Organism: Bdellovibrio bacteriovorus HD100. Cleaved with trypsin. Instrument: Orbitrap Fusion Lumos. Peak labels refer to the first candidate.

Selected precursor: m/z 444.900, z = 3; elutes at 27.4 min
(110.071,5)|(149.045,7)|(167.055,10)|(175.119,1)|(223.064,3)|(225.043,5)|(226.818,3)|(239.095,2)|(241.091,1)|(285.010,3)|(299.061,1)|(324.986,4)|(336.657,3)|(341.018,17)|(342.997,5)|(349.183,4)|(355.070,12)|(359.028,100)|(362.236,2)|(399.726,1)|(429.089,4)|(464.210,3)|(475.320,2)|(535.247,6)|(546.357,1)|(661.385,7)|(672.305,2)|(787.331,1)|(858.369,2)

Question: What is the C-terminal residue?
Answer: Residue: arginine (R).

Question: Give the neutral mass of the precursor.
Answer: Multiplying (m/z − 1.00728) by 3 gives a neutral mass of 1331.678 Da.

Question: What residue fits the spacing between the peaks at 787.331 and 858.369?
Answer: The gap comes to 71.038. The residue that fits is alanine (A), residue mass 71.037.

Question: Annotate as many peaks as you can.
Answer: 175.119 (y1), 349.183 (y3), 464.210 (y4), 535.247 (y5), 672.305 (y6), 336.657 (y6^2), 787.331 (y7), 858.369 (y8), 362.236 (b1), 475.320 (b2), 546.357 (b3), 661.385 (b4), 399.726 (b5^2), 110.071 (Imm-H)

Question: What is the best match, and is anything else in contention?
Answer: (tmtpro)-GLADHADSSR
Confidence: very strong, 99%

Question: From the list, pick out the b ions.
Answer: b1, b2, b3, b4 and b5.

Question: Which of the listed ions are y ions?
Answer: y1, y3, y4, y5, y6, y7 and y8.

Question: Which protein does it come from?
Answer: Phosphoglycerol transferase (Bd2574, Q6MK39), residues 709 to 718.

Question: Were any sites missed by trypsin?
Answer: Count: 0.